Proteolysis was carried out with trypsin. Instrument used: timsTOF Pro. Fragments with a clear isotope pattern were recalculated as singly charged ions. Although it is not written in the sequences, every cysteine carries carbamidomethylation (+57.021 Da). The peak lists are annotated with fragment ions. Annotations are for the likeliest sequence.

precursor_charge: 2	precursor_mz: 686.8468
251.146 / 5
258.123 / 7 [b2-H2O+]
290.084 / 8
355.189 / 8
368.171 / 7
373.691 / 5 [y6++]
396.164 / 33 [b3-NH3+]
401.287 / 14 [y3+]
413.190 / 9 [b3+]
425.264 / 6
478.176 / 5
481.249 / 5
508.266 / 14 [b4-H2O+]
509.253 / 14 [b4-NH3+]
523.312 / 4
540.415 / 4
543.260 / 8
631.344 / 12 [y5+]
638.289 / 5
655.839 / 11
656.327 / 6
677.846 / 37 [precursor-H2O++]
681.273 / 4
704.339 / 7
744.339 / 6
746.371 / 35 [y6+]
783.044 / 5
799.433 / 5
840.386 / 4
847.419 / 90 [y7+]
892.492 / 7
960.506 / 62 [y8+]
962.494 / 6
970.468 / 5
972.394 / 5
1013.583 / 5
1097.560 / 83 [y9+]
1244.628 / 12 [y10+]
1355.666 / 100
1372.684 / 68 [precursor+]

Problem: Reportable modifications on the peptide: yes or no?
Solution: No.

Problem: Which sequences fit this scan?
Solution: QFHLTDDDLLR [secure, 99%]

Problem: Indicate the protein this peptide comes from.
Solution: 1,4-alpha-glucan-branching enzyme (GBE1, Q04446), residues 566 to 576.

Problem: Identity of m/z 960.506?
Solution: The ion observed at m/z 960.506 is y8+. It represents the last 8 residues (LTDDDLLR), charge 1+.

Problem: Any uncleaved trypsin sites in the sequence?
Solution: No.

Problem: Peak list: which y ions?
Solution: y3, y5, y6, y7, y8, y9 and y10.